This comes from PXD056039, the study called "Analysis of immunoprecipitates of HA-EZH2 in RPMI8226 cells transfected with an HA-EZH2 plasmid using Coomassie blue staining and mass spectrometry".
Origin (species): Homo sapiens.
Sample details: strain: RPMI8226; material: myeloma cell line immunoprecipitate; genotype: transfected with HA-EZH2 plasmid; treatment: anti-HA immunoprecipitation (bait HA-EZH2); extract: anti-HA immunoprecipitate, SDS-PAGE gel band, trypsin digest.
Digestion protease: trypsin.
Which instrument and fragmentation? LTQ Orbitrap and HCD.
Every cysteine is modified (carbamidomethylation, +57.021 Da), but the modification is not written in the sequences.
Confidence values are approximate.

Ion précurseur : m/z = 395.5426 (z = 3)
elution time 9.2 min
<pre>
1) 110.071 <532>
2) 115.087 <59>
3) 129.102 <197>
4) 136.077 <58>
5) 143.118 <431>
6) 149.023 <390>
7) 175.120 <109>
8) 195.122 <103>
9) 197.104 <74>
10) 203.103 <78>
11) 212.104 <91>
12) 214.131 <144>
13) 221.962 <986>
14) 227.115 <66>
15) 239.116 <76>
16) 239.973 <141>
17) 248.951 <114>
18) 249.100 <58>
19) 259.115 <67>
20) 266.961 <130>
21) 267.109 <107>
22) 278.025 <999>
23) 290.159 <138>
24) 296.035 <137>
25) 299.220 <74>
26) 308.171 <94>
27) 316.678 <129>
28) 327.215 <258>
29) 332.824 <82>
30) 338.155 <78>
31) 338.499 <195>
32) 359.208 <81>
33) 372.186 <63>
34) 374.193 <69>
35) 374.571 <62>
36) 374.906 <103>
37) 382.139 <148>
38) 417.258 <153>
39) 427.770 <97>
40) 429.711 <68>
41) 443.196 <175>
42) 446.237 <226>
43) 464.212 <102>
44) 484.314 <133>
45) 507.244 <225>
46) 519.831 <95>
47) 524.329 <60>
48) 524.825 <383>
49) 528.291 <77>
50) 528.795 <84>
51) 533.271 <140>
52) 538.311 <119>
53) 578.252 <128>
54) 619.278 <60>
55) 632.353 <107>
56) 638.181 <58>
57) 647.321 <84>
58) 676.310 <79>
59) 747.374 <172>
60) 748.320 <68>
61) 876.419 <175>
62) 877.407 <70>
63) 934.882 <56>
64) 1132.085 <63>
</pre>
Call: GRLPNNSSRPS
ID confidence: 90%
Modified residues: none
Chemical formula: C47H81N19O17
Precursor error: +0.2 ppm
Species: Homo sapiens
Peptide ends: one end was not made by the enzyme
Residues whose order the peaks leave open: G1-R2, P4-N5, P10-S11
Ion assignments: 197.104 b2-NH3; 203.103 y2; 214.131 b2; 299.220 a3; 327.215 b3; 359.208 y3; 429.711 y8^2; 446.237 y4; 533.271 y5; 538.311 b5; 647.321 y6